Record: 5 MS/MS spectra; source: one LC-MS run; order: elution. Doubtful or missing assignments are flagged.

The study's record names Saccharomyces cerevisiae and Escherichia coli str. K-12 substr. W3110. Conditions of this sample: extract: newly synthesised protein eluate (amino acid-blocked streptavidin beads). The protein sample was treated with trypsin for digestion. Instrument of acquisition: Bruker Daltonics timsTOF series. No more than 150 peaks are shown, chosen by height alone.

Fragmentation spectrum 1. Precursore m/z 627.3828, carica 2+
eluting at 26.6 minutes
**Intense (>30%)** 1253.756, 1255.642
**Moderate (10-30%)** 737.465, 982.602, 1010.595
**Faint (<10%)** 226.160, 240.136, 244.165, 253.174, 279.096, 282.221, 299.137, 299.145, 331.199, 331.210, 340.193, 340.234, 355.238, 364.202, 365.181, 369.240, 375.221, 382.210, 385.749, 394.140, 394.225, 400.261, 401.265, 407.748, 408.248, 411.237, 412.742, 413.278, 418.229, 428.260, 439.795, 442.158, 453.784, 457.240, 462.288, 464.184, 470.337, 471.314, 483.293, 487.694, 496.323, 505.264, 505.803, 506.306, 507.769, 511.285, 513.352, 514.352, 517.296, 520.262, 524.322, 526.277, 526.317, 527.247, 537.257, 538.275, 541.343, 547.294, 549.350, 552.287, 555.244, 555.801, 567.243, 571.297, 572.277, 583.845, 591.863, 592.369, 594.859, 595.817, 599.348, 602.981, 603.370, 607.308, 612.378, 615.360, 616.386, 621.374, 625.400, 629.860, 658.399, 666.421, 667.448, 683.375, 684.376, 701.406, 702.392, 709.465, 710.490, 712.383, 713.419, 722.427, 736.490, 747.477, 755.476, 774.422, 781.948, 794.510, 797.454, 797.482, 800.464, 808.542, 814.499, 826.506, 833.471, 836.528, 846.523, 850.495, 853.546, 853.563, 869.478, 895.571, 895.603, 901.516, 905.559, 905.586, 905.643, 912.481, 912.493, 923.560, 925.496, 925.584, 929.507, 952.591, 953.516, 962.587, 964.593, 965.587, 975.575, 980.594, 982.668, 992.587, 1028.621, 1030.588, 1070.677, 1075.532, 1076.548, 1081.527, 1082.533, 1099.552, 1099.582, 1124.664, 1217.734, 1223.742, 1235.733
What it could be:
#1 ASIRIPVVSSPK	99%
Molecular formula: C56H100N16O16
Mass error: +0.6 ppm
Labelled peaks: 244.17 y_2, 331.20 y_3, 418.23 y_4, 517.30 y_5, 713.42 y_7, 826.51 y_8, 982.60 y_9, 591.86 y_11(2+), 428.26 b_4, 541.34 b_5, 737.47 b_7, 369.24 b_7(2+), 836.53 b_8, 923.56 b_9, 462.29 b_9(2+), 1010.60 b_10, 505.80 b_10(2+), 964.59 y_9-H2O, 483.29 y_9-NH3(2+), 411.24 b_4-NH3, 524.32 b_5-NH3, 621.37 b_6-NH3, 905.56 b_9-H2O, 992.59 b_10-H2O, 513.35 a_5, 709.47 a_7, 808.54 a_8, 895.57 a_9, 1253.76 p, 592.37 y_11(2+) iso1, 965.59 y_9-H2O iso1

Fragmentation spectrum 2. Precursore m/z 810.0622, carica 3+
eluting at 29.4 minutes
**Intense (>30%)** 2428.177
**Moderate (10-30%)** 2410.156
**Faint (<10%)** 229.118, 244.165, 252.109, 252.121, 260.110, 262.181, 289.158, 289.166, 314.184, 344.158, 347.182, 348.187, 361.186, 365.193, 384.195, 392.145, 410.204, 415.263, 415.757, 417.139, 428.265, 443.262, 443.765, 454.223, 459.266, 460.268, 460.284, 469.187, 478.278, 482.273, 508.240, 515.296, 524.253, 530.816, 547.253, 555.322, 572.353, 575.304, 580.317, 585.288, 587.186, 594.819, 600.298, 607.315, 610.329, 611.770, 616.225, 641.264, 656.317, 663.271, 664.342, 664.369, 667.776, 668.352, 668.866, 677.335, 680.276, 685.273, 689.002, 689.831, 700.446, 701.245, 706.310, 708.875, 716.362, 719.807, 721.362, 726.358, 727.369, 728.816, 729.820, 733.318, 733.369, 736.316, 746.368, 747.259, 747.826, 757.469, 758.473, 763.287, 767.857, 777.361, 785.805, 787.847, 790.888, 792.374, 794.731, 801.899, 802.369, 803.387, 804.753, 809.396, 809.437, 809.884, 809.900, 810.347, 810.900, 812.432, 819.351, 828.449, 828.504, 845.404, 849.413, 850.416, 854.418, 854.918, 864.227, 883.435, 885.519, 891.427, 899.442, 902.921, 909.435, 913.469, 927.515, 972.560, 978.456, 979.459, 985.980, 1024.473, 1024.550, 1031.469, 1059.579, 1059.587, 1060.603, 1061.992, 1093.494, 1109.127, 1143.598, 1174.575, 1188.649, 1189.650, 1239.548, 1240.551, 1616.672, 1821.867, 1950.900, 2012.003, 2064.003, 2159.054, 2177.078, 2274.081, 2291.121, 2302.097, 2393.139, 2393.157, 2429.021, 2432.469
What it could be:
#1 HNLLEGGQEDFESSGAGKIGLGGR	99%
Molecular formula: C102H162N32O37
Mass error: -5.4 ppm
Labelled peaks: 289.16 y_3, 459.27 y_5, 572.35 y_6, 700.45 y_7, 757.47 y_8, 828.50 y_9, 885.52 y_10, 443.26 y_10(2+), 972.56 y_11, 1059.59 y_12, 1188.65 y_13, 594.82 y_13(2+), 668.35 y_14(2+), 854.42 y_17(2+), 1821.87 y_19, 1950.90 y_20, 2064.00 y_21, 2177.08 y_22, 2291.12 y_23, 252.11 b_2, 365.19 b_3, 478.28 b_4, 607.32 b_5, 664.34 b_6, 721.36 b_7, 361.19 b_7(2+), 849.41 b_8, 978.46 b_9, 1093.49 b_10, 547.25 b_10(2+), 728.82 b_13(2+), 555.32 y_6-NH3, 845.40 y_17-H2O(2+), 902.92 y_19-NH3(2+), 2159.05 y_22-H2O, 2274.08 y_23-NH3, 347.18 b_3-H2O, 611.77 b_11-H2O(2+), 719.81 b_13-H2O(2+), 1061.99 b_21-NH3(2+), 2428.18 p, 314.18 GAGK internal, 392.15 EDF internal, 348.19 b_3-H2O iso1, 443.77 y_10(2+) iso1, 460.27 y_5 iso1, 758.47 y_8 iso1, 850.42 b_8 iso1, 854.92 y_17(2+) iso1, 979.46 b_9 iso1, 1189.65 y_13 iso1

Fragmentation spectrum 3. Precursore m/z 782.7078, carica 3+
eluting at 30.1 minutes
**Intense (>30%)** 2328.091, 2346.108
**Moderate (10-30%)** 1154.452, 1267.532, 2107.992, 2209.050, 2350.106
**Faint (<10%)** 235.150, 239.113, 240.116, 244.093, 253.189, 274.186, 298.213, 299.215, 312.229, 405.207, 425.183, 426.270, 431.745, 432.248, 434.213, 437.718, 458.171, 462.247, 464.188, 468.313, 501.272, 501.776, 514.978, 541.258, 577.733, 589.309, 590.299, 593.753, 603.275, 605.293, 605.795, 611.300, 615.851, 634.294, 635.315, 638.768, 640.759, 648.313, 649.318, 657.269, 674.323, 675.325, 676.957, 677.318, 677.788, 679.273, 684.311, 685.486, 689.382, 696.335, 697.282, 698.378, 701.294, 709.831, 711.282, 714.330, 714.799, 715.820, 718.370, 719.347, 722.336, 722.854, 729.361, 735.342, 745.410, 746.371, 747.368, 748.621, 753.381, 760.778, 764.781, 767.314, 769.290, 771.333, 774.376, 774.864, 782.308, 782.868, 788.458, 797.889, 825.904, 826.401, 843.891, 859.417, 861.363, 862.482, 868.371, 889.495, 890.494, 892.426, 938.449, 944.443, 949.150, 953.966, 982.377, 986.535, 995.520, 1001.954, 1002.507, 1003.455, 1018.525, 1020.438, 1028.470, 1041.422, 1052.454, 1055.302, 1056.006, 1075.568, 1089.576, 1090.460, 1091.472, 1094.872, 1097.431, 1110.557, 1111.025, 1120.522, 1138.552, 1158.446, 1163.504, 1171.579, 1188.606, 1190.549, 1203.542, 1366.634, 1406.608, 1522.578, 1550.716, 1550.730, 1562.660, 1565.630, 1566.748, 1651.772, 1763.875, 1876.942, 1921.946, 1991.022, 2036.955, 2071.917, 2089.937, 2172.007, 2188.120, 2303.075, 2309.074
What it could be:
#1 HTADGTLIEAEAC[Carbamidomethyl]DVGFREVR	65%
Labelled peaks: 274.19 y_2, 862.48 y_7, 431.75 y_7(2+), 825.90 y_14(2+), 1763.88 y_15, 1921.95 y_17, 2036.96 y_18, 2107.99 y_19, 2209.05 y_20, 239.11 b_2, 425.18 b_4, 696.34 b_7, 405.21 b_8(2+), 938.45 b_9, 1138.55 b_11, 605.29 b_12(2+), 2172.01 b_20, 689.38 y_5-NH3, 745.41 y_6-H2O, 464.19 b_5-H2O, 1120.52 b_11-H2O, 1028.47 b_19-NH3(2+), 2346.11 p, 605.80 b_12(2+) iso1, 826.40 y_14(2+) iso1

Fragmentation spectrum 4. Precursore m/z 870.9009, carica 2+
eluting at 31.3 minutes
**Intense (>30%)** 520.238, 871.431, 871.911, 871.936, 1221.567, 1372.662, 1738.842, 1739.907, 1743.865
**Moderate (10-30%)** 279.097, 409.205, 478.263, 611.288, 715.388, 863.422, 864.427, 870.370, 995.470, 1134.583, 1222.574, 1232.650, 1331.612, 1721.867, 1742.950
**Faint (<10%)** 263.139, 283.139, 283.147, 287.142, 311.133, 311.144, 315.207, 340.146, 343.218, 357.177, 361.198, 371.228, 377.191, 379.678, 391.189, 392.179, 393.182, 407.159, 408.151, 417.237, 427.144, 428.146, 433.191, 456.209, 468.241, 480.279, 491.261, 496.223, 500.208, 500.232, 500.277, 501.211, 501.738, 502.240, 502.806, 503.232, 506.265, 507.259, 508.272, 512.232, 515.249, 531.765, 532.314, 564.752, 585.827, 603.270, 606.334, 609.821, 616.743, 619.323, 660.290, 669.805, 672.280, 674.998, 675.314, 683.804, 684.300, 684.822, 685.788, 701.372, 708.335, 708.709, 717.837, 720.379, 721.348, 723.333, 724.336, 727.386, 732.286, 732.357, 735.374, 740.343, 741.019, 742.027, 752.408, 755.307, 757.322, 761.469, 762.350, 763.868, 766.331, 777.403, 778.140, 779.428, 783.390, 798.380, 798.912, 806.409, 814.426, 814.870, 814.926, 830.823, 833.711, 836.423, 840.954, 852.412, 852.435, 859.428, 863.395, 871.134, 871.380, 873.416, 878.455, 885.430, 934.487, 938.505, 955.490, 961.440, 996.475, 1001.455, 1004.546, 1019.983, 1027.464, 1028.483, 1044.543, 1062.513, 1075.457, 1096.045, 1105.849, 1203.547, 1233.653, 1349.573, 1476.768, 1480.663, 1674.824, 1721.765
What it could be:
#1 YDLQPEMSSAELTEK	65%
Labelled peaks: 619.32 y_5, 777.40 y_7, 995.47 y_9, 1221.57 y_11, 611.29 y_11(2+), 675.31 y_12(2+), 279.10 b_2, 392.18 b_3, 520.24 b_4, 1203.55 y_11-H2O, 1331.61 y_12-H2O, 723.33 y_13-NH3(2+), 357.18 DLQ internal, 468.24 LQPE internal, 393.18 b_3 iso1, 996.48 y_9 iso1, 1222.57 y_11 iso1

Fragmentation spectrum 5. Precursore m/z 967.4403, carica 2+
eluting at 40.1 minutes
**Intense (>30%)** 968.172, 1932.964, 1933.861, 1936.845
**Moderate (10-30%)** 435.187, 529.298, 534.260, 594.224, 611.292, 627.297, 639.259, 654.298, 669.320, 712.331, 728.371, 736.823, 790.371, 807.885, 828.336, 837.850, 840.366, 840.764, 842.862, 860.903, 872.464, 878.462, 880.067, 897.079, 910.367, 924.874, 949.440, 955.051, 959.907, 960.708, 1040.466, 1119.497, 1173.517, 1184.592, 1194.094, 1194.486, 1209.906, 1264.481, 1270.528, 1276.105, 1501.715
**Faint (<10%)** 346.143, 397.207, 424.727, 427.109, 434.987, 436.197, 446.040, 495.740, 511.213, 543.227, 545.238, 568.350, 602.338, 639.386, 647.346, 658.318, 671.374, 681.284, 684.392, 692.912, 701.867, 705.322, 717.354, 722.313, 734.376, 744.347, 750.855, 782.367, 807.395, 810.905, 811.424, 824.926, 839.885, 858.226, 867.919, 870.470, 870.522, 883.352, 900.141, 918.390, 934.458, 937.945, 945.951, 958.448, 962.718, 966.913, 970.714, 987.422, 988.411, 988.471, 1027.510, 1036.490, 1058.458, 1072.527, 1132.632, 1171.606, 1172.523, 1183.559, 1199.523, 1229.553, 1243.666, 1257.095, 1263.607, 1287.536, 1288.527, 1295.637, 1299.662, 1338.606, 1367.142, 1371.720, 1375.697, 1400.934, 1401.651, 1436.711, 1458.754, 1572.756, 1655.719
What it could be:
#1 FTDAVIDNAFEGGYMAGR	85%
Molecular formula: C85H124N22O28S
Mass error: -0.8 ppm
Labelled peaks: 654.30 y_6, 840.37 y_8, 987.42 y_9, 1058.46 y_10, 1172.52 y_11, 1287.54 y_12, 435.19 b_4, 534.26 b_5, 647.35 b_6, 1040.47 y_10-H2O, 1270.53 y_12-NH3, 346.14 b_3-H2O, 744.35 b_7-H2O, 958.45 p-H2O(2+), 1173.52 y_11 iso1